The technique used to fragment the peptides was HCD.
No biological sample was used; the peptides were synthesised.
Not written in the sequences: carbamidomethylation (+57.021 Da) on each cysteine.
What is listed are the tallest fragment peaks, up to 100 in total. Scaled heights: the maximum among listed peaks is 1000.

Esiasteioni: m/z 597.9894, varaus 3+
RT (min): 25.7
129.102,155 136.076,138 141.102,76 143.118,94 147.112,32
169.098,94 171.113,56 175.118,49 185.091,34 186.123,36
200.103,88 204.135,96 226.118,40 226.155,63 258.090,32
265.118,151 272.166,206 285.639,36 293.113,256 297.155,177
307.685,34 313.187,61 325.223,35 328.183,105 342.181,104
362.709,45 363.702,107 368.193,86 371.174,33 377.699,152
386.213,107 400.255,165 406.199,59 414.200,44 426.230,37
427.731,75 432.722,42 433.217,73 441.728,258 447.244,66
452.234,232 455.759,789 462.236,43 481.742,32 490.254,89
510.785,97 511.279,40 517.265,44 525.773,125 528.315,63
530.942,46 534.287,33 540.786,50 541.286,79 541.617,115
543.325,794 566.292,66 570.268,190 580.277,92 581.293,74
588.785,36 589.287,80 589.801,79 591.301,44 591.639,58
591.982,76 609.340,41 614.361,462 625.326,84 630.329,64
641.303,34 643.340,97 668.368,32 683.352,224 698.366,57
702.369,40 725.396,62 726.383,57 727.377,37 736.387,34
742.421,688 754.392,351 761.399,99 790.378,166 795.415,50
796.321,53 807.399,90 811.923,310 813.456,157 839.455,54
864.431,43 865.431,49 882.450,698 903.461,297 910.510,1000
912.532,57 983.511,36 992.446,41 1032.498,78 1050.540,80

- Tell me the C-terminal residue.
  R (arginine).

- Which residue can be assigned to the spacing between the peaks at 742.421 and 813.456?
  The peaks are 71.035 apart, matching alanine (A) with residue mass 71.037.

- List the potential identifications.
  SPKPCLAQPAQAPGTLR [near certain]

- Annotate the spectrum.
    175.12 y1
  543.33 y5
  272.17 y5^2+
  614.36 y6
  307.69 y6^2+
  742.42 y7
  813.46 y8
  910.51 y9
  455.76 y9^2+
  185.09 b2
  313.19 b3
  570.27 b5
  285.64 b5^2+
  683.35 b6
  342.18 b6^2+
  754.39 b7
  377.70 b7^2+
  882.45 b8
  441.73 b8^2+
  490.25 b9^2+
  1050.54 b10
  525.77 b10^2+
  589.80 b11^2+
  625.33 b12^2+
  186.12 y3-18^2+
  725.40 y7-17
  362.71 y7-18^2+
  447.24 y9-17^2+
  510.79 y10-18^2+
  511.28 y10-17^2+
  736.39 b7-18
  864.43 b8-18
  865.43 b8-17
  432.72 b8-18^2+
  433.22 b8-17^2+
  481.74 b9-17^2+
  517.27 b10-17^2+
  581.29 b11-17^2+
  591.98 parent-18^3+
  141.10 internal PA-28
  169.10 internal PA
  200.10 internal AQ
  226.12 internal QP
  226.16 internal PK
  258.09 internal PC
  297.16 internal AQP
  368.19 internal AQPA
  371.17 internal PCL

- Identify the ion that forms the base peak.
  m/z 910.510 is y9: the last 9 residues (PAQAPGTLR), charge 1+.

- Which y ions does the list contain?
  y1, y5, y6, y7, y8 and y9.

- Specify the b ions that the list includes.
  b2, b3, b5, b6, b7, b8, b9, b10, b11 and b12.

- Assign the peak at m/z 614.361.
  It is y6 at m/z 614.361: the last 6 residues (APGTLR), charge 1+.